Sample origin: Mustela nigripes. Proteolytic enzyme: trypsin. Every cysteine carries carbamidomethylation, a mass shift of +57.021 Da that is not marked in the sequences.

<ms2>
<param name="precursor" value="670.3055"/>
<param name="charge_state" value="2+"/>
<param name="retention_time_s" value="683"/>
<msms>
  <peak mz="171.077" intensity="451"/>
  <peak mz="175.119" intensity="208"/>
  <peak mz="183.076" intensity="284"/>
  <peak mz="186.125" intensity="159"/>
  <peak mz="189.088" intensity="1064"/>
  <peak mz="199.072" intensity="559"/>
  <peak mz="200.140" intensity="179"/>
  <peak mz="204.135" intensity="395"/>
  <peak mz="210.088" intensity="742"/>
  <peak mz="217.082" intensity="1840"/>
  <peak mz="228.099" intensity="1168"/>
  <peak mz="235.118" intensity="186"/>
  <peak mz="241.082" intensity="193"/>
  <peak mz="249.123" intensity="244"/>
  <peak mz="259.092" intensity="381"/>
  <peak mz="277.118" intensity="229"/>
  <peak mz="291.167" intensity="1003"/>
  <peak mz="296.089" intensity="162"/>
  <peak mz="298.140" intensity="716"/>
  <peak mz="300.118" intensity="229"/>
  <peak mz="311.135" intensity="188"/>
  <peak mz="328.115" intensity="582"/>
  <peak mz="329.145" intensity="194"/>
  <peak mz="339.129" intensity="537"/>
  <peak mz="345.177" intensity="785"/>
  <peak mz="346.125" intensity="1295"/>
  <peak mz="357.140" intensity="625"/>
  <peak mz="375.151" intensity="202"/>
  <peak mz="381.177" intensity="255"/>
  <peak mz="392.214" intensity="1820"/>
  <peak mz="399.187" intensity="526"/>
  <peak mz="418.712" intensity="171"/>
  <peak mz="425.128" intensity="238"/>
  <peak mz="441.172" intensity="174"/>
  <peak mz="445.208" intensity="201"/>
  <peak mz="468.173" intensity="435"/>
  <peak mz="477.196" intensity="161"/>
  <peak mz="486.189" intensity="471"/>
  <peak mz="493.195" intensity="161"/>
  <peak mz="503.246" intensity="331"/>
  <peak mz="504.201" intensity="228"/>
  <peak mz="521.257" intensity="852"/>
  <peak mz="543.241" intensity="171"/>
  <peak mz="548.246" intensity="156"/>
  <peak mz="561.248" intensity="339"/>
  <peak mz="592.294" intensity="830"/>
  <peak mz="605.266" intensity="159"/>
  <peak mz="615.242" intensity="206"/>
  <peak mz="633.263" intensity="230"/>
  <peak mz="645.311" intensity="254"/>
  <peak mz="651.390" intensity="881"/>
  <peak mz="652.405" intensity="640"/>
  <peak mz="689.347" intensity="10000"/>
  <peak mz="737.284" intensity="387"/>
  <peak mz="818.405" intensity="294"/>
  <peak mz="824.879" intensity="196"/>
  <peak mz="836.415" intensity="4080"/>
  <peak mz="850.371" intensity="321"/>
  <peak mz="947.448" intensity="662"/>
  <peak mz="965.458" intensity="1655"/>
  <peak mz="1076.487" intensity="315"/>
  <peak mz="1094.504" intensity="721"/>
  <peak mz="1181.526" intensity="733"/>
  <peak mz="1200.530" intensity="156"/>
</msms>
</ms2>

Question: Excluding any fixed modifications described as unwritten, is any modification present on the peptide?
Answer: The answer is no.

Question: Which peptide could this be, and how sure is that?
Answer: GTSEEFPAETSGK - 99%

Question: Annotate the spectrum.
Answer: 171.08 (int(TS-H2O)), 186.13 (y2-H2O), 189.09 (int(TS)), 199.07 (int(SE-H2O)), 204.14 (y2), 217.08 (int(SE)), 228.10 (b3-H2O), 241.08 (int(EE-H2O)), 249.12 (int(EF-CO)), 259.09 (int(EE)), 277.12 (int(EF)), 291.17 (y3), 298.14 (int(PAE)), 328.12 (int(SEE-H2O)), 345.18 (y7++), 346.13 (int(SEE)), 357.14 (b4-H2O), 375.15 (b4), 392.21 (y4), 399.19 (int(PAET)), 418.71 (y8++), 445.21 (int(EFPA)), 486.19 (b5-H2O), 493.20 (int(SEEF)), 503.25 (y5-H2O), 521.26 (y5), 543.24 (int(PAETSG)), 592.29 (y6), 689.35 (y7), 818.41 (y8-H2O), 836.42 (y8), 947.45 (y9-H2O), 965.46 (y9), 1076.49 (y10-H2O), 1094.50 (y10), 1181.53 (y11)

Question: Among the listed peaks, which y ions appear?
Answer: y2, y3, y4, y5, y6, y7, y8, y9, y10 and y11.